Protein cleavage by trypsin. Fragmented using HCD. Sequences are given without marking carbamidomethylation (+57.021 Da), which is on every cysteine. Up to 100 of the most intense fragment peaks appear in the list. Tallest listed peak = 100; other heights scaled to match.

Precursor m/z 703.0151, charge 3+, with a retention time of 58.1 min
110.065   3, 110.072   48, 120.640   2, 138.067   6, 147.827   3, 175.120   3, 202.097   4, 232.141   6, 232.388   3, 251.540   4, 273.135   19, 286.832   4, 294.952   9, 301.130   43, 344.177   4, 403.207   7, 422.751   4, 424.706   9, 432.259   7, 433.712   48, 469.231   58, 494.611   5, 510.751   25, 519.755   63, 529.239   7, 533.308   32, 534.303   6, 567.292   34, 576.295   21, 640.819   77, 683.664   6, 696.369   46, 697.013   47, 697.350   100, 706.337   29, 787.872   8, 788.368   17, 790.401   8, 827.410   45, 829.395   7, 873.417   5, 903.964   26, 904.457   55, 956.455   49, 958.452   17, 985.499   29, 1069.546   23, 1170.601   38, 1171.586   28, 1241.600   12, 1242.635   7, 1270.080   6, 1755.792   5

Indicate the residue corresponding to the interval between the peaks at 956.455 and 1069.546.
Here the gap is 113.091, a match for leucine or isoleucine (L/I) with its residue mass of 113.084.

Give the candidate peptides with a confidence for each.
HYLDLSHATIEMYTSIGR
Posterior probability: 99%
Runners-up: none

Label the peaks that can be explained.
110.072 → Imm-H
175.120 → y1
232.141 → y2
273.135 → a2
301.130 → b2
424.706 → b7-H2O 2+
432.259 → y4
433.712 → b7 2+
469.231 → b8 2+
510.751 → b9-H2O 2+
519.755 → b9 2+
529.239 → b4
533.308 → y5
567.292 → b10-H2O 2+
576.295 → b10 2+
640.819 → b11 2+
696.369 → y6
697.013 → parent-H2O 3+
697.350 → parent-NH3 3+
706.337 → b12 2+
787.872 → b13 2+
827.410 → y7
829.395 → b14-H2O 2+
903.964 → y16 2+
956.455 → y8
985.499 → y17 2+
1069.546 → y9
1170.601 → y10

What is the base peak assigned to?
The ion parent-NH3 3+ gives the peak at m/z 697.350; it corresponds to the whole peptide after loss of ammonia.

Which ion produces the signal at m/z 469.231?
The peak at m/z 469.231 comes from b8 2+, that is, the first 8 residues (HYLDLSHA), charge 2+.

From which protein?
Trafficking protein particle complex subunit 10 (TRAPPC10, P48553), residues 457 to 474.